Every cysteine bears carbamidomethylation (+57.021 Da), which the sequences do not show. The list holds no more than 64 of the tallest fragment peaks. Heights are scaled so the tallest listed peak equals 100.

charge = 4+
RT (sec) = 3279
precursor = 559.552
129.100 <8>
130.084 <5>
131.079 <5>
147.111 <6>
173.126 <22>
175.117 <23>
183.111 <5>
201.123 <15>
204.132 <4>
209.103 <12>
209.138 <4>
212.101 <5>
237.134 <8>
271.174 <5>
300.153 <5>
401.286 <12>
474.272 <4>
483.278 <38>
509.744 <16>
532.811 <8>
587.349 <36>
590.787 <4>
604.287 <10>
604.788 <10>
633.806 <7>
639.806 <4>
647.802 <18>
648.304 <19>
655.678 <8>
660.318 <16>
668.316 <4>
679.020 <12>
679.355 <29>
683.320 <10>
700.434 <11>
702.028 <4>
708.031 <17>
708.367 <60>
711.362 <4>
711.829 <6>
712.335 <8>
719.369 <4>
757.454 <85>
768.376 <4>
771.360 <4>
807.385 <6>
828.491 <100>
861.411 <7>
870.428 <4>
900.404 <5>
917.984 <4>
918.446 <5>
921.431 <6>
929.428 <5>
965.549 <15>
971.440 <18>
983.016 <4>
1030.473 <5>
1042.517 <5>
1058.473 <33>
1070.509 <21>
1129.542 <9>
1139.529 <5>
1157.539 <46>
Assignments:
173.126,a2
175.117,y1
183.111,b2-H2O
201.123,b2
209.103,int. HA
209.138,int. VH-CO
237.134,int. VH
271.174,y2-NH3
300.153,int. LGE
401.286,y3
474.272,y9-H2O++
483.278,y9++
532.811,y10++
587.349,y5
679.020,y18+++
679.355,y18+++ iso1
700.434,y6
708.031,y19+++
719.369,y13++
757.454,y7
768.376,b14++
828.491,y8
917.984,y16++
965.549,y9
1042.517,b9
Candidates, best first:
1. LSAEQLRDEEVHAGLGELLR: confident
Formula: C95H159N29O33 | Share of listed intensity explained: 53% | Cleavages seen: 13 of 19 | Protein: Serpin H1 (SERPINH1, P50454) | Residues the ladder does not order: A3-E4, Q5-R7, D8-E9, G16-E17

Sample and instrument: The analysed material came from Homo sapiens. Recorded for this sample: clinical group: histologically normal; time: fetal; material: liver; extract: basic reversed-phase peptide fractionation; method: basic reversed-phase fractionation, LTQ Orbitrap Elite; fraction: 15. Acquired with HCD fragmentation.